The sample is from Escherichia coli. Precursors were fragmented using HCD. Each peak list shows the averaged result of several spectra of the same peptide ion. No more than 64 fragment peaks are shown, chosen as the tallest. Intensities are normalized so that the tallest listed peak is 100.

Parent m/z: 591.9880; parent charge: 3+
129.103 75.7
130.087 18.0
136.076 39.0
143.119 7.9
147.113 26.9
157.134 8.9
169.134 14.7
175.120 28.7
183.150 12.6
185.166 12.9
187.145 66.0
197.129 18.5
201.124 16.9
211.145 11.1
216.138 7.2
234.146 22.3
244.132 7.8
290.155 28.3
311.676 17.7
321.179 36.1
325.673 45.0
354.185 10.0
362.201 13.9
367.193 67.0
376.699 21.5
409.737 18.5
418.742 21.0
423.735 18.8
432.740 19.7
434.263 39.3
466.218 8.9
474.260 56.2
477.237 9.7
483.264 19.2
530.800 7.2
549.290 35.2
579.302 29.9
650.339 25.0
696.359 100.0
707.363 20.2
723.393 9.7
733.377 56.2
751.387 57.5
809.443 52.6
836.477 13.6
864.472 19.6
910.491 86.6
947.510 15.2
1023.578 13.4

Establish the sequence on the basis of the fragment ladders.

The uncharged mass of the precursor at m/z 591.9880 (3+) is 1772.942 Da.

y ladder, read from the C-terminal end, beginning with water plus a proton (19.018):
y1 147.113: +128.095 = K
y2 234.146: +87.033 = S
y3 321.179: +87.033 = S
y4 434.263: +113.084 = L/I
y5 549.290: +115.027 = D
y6 696.359: +147.069 = F
y7 809.443: +113.084 = L/I
y8 910.491: +101.048 = T
y9 1023.578: +113.087 = L/I
Delta mass, final y ion to intact peptide (MH+): 750.37 = an unread stretch

b series from the N-terminal end, starting value H+ (1.007):
b? 579.302: +578.295 = an unread stretch
b? 650.339: +71.037 = A
b? 751.387: +101.048 = T
b? 864.472: +113.085 = L/I

Result: [578.295]ATLTLFDLSSK, incomplete where a mass is shown. Each L may be isoleucine.

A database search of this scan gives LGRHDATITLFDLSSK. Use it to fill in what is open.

The gap of 578.295 is LGRHD, calculated 578.292.
The peptide's calculated mass is 1772.942 Da.

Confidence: 0.99
Peaks accounted for:
129.103: y1-H2O
130.087: y1-NH3
143.119: a2
147.113: y1
201.124: LS internal
216.138: y2-H2O
234.146: y2
290.155: b5++
321.179: y3
325.673: b6++
367.193: b7-H2O++
423.735: b8-H2O++
432.740: b8++
434.263: y4
466.218: GRHD internal
474.260: b9-H2O++
477.237: TLFD internal
483.264: b9++
530.800: b10-H2O++
549.290: y5
579.302: b5
650.339: b6
696.359: y6
723.393: a7
733.377: b7-H2O
751.387: b7
809.443: y7
836.477: a8
864.472: b8
910.491: y8
947.510: b9-H2O
1023.578: y9